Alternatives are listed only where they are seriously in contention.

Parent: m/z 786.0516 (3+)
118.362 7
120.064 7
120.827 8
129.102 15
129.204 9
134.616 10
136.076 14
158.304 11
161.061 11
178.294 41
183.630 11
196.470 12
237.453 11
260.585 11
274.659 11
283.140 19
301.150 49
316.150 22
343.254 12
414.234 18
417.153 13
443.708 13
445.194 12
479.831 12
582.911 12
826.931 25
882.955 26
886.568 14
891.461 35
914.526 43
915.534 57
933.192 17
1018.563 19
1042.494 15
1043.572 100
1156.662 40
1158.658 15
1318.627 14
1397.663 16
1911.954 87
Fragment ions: y8 1018.563, y13^2 826.931, y15 1911.954, b3 316.150, b4 445.194, y1-H2O 129.102, imm Y 136.076
Hits:
1. SDLEMQYETLQEELM[Carbamidomethyl]ALKK (0.25)
2. SDLEMQYETLQEELMALK[Carbamidomethyl]K (0.05)
These differ only in where the modification sits.
Measured neutral mass: 2355.133 Da

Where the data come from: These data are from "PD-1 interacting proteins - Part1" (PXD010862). Sample organism: Mus musculus. The sample: material: CD4+ effector T cells; extract: Strep-Tactin affinity purification of PD-1 complexes. The proteins had been digested by trypsin. Mass spectrometer used: Orbitrap Fusion Lumos. Charge deconvolution was applied to those fragments whose charge was readable.